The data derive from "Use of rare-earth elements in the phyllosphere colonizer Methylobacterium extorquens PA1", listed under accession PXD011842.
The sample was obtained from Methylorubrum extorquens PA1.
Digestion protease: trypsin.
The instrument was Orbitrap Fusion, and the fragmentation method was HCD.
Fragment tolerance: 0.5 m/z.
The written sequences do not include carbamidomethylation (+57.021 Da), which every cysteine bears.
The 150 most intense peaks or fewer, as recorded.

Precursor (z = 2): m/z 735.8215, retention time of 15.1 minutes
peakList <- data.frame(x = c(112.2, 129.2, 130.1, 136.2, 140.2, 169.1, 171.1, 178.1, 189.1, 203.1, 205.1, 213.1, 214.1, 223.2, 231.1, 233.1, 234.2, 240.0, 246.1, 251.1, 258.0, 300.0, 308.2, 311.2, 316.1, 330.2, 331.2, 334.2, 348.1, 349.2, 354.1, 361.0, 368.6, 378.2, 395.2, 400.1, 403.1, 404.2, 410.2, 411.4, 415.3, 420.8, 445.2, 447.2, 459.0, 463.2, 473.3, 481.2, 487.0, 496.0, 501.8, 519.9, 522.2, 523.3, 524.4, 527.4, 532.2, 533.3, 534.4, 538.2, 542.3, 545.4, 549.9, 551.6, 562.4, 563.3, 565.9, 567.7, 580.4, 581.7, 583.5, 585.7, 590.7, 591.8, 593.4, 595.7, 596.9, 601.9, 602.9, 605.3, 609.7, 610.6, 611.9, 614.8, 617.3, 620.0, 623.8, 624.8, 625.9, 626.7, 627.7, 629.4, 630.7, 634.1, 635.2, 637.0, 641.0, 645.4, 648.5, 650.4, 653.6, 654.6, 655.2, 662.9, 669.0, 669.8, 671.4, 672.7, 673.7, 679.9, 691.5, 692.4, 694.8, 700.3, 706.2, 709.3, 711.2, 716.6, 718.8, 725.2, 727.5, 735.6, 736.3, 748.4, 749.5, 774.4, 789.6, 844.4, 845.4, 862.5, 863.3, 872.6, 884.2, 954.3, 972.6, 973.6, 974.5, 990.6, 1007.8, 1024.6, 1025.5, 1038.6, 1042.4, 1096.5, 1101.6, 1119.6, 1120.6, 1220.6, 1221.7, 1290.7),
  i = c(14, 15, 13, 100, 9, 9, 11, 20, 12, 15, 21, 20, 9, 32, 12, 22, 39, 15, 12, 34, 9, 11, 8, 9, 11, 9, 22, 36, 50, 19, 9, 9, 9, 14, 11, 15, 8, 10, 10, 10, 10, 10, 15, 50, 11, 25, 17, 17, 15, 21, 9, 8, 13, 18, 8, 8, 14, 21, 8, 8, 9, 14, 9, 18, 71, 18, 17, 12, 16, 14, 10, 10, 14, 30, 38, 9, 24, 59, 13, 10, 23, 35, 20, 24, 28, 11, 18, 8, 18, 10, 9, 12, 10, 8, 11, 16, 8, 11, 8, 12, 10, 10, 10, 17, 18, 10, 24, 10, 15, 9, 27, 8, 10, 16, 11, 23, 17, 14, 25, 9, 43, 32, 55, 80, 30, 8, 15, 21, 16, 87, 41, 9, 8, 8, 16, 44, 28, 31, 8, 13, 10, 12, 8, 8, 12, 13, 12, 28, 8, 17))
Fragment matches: 223.2 [a2], 233.1 [b2-H2O], 234.2 [y2], 251.1 [b2], 334.2 [b3-H2O], 348.1 [y3], 447.2 [y4], 463.2 [b4-H2O], 481.2 [b4], 562.4 [y5], 563.3 [y5 isotope], 691.5 [y6], 692.4 [y6 isotope], 748.4 [y7], 749.5 [y7 isotope], 862.5 [y8], 863.3 [y8 isotope], 990.6 [y9], 1024.6 [b9], 1025.5 [b9 isotope], 1119.6 [y10], 1220.6 [y11], 1221.7 [y11 isotope]
Putative IDs: {"YSTEQNGEDVNSK": 0.99}
Monoisotopic mass: 1469.6270 Da | Precursor neutral mass: 1469.628 Da | Order taken from the database: Y1-S2, S12-K13